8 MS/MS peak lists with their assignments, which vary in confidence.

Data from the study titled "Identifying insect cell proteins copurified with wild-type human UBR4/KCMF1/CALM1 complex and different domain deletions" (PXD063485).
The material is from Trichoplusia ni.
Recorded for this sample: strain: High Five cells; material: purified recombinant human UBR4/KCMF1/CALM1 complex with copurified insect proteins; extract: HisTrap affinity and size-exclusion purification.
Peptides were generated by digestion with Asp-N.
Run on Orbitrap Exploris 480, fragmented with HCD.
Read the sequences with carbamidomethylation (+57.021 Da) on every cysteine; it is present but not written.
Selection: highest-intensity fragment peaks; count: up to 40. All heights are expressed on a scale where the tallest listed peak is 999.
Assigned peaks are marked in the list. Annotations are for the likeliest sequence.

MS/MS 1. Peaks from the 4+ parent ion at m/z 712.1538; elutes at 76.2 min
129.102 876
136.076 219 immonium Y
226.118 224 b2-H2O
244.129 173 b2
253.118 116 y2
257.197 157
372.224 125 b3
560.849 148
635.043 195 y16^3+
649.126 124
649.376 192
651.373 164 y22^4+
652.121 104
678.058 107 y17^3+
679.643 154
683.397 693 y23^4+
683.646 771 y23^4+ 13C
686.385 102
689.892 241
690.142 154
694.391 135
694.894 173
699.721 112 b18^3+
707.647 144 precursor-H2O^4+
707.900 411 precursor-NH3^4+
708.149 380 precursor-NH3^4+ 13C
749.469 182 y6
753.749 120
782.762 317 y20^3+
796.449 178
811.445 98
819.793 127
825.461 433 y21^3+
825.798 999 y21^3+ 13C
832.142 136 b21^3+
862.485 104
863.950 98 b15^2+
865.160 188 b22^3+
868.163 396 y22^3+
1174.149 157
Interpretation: DKKKAQDEARELGKELEKLRKVYA, probable, 90%
PTMs: none | Elemental formula: C124H213N37O39 | Matched intensity: 66% | Bond coverage: 10 of 23 | From protein: Lamin-C-like (LOC113501742, A0A7E5WDM1) | Taxon: Trichoplusia ni | Order not fixed by the main ion series: A5-D7, A9-E15, L16-K18, L19-K21, Y23-A24

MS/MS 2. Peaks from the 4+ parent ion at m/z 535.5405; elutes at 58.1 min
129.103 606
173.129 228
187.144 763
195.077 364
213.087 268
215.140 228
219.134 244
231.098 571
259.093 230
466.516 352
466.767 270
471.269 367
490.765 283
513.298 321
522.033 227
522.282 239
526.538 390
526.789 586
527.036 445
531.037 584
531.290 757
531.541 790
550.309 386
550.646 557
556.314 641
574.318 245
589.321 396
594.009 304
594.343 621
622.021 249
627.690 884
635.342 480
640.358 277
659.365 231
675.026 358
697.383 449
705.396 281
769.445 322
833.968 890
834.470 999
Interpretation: unassigned

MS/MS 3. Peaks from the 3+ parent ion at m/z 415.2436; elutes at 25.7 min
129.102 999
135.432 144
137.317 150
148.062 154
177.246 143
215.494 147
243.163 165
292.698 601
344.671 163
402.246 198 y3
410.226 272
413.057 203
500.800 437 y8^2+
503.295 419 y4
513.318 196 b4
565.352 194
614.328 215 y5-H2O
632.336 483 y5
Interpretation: DKRIVETVRQ, secure, 98%
PTMs: none | Elemental formula: C52H94N18O17 | Matched intensity: 37% | Bond coverage: 5 of 9 | From protein: Zinc finger protein 358-like (LOC113499063, A0A7E5W3J2) | Taxon: Trichoplusia ni | Order not fixed by the main ion series: D1-K2, R3-I4, V8-Q10

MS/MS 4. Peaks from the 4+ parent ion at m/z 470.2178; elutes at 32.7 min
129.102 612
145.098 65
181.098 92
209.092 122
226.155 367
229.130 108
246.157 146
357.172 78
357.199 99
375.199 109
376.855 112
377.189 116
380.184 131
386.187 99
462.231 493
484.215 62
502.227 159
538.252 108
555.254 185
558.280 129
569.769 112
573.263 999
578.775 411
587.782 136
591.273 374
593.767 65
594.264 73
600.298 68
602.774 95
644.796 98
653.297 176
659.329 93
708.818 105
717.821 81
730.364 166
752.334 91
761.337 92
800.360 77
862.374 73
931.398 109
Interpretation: none found

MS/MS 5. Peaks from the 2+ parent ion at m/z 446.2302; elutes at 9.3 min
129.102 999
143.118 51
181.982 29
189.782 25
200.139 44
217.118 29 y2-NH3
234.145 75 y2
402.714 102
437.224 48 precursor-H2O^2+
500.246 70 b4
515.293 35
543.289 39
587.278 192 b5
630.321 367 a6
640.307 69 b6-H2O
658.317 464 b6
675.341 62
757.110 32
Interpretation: DRVESAKS, favoured, 80%

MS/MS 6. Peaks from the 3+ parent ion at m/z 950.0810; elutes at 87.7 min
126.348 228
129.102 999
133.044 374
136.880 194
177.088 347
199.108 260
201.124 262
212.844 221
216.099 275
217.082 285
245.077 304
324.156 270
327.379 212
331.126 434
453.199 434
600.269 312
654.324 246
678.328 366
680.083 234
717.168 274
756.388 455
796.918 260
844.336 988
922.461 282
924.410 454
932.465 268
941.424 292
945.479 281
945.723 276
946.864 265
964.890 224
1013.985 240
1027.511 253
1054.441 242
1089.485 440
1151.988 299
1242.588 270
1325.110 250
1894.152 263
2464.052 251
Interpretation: unknown

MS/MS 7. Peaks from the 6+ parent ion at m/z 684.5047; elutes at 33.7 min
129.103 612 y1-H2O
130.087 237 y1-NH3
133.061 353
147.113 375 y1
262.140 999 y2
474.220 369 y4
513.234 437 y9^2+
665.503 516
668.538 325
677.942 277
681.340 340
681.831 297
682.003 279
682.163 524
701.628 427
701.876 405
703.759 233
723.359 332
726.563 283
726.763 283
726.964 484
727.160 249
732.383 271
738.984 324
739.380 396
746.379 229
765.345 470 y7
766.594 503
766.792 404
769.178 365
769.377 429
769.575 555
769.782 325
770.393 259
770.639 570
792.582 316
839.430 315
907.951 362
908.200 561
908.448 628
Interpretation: DCHELWSKQRRRQQREQEQQGKGKPYGYAPDDK, uncertain, 60%

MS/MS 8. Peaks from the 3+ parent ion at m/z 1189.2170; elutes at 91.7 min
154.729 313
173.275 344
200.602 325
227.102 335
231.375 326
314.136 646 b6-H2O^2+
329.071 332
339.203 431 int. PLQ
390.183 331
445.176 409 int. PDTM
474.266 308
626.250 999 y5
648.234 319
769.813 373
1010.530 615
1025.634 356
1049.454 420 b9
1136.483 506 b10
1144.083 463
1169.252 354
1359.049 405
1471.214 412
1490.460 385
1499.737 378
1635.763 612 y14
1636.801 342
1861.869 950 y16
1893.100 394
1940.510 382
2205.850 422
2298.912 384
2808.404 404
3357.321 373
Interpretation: DAENSKQEFSPLQTEPEPVAETRNELPDTMY, uncertain, 60%